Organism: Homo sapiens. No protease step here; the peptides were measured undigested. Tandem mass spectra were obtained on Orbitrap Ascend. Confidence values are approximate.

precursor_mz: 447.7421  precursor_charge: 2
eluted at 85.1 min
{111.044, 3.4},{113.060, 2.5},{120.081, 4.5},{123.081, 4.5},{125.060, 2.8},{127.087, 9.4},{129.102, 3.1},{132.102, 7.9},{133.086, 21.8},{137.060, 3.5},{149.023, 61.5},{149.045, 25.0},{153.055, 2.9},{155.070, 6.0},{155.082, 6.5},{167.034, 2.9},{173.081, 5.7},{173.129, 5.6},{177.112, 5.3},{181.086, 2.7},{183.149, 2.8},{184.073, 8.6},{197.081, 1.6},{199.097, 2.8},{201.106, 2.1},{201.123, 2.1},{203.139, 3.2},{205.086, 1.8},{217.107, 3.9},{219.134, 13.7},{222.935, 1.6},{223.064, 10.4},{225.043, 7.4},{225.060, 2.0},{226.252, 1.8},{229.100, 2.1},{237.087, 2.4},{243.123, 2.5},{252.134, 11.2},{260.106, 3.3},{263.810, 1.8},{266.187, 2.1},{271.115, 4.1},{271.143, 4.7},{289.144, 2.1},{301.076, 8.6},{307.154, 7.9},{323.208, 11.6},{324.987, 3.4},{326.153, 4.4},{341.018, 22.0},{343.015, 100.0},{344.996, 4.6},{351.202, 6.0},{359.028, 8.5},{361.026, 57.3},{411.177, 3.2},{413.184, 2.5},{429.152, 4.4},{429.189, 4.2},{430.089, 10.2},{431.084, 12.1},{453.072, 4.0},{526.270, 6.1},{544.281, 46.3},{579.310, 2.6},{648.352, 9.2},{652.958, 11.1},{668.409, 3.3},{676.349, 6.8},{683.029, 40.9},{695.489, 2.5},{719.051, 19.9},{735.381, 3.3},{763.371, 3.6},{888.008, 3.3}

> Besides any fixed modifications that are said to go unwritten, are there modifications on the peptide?
No, there is none to report.

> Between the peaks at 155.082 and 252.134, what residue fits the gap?
The residue matching the gap of 97.052 is proline (P), residue mass 97.053.

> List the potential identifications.
#1 GPPVPPMSL [almost certain]

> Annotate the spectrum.
y(5) 544.281
y(2) 219.134
a(4) 323.208
b(3) 252.134
a(2) 127.087
a(7) 648.352
y(1) 132.102
b(7) 676.349
b(2) 155.082
y(5)-18 526.270
b(4) 351.202
y(2)-18 201.123